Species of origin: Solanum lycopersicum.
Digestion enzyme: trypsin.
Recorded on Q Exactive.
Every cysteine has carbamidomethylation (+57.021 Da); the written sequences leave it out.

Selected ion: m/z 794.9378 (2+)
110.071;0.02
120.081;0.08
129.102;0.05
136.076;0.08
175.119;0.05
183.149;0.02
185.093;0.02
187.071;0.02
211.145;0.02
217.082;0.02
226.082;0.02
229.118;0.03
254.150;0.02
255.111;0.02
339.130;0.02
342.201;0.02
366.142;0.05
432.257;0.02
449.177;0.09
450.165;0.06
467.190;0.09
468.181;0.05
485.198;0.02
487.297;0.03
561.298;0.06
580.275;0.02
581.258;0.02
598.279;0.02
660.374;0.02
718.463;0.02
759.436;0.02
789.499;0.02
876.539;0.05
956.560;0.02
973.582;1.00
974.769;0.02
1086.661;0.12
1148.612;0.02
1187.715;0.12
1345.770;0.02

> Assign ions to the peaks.
175.119	y1 +R
718.463	y6
789.499	y7 +A
876.539	y8 +S
973.582	y9 +P
487.297	y9 2+
1086.661	y10 +L
1187.715	y11 +T
1345.770	y13 +GT
956.560	y9-NH3
226.082	b2-H2O
485.198	b5-H2O
598.279	b6-H2O
183.149	LP-CO internal
185.093	PS internal
211.145	LP internal
120.081	Imm-F

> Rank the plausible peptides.
ENGTTLPSAGLFIIR
Chance of being right: 0.99
Alternative assignments: none

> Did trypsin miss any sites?
No missed cleavages.

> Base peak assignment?
m/z 973.582 is due to y9, that is, the last 9 residues (PSAGLFIIR), charge 1+.